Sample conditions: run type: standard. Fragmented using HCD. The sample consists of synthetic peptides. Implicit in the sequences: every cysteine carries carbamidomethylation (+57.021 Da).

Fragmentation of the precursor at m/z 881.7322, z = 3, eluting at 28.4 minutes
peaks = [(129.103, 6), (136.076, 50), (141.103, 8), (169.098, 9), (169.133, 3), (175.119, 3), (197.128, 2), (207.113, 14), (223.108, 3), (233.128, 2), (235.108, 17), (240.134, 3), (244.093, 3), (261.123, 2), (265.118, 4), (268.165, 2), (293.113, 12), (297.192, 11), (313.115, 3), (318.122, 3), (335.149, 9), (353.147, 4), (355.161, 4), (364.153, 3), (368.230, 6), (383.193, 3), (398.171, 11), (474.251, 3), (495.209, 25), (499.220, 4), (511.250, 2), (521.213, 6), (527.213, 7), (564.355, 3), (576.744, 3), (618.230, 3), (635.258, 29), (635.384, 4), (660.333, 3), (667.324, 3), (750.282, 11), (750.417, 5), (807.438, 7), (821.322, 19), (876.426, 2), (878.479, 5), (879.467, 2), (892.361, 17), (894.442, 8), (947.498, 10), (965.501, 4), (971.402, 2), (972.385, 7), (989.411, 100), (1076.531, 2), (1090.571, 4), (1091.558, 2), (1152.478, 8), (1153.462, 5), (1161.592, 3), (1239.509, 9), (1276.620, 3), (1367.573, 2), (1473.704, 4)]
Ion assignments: 136.076 = imm Y, 141.103 = internal PA-28, 169.098 = internal PA, 169.133 = internal PV-28, 175.119 = y1, 197.128 = internal PV, 207.113 = a2, 233.128 = internal YP-28, 235.108 = b2, 240.134 = internal PAA, 244.093 = internal ADG, 261.123 = internal YP, 265.118 = internal YE-28, 268.165 = internal APV, 293.113 = internal YE, 297.192 = internal PAK, 318.122 = y2-17, 335.149 = y2, 355.161 = internal PAAD, 364.153 = internal AYE, 368.230 = internal PAKA, 383.193 = internal PVAD, 398.171 = b3, 495.209 = y9^2+, 499.220 = a4, 511.250 = internal PVADGA, 521.213 = y4, 527.213 = b4, 564.355 = internal PAKAPV, 576.744 = y10^2+, 618.230 = y5-17, 635.258 = y5, 667.324 = b13^2+, 750.282 = y6, 821.322 = y7, 876.426 = b17^2+, 892.361 = y8, 894.442 = b8, 971.402 = y9-18, 972.385 = y9-17, 989.411 = y9, 1152.478 = y10, 1161.592 = b11, 1239.509 = y11, 1276.620 = b12, 1367.573 = y13, 1473.704 = b15-18
Likeliest peptide: YAYEPAKAPVADGASYPAADNGECR
Conf.: near certain, 99%
Mods: only the fixed ones | Molecular formula: C114H167N31O40S | Mass error: +1.5 ppm | Share of listed intensity explained: 87% | Bonds covered: 17 of 24 | Precursor neutral mass: 2642.175 Da | Order not shown by the fragments: Y1-A2, P5-A8, P9-A11, G22-E23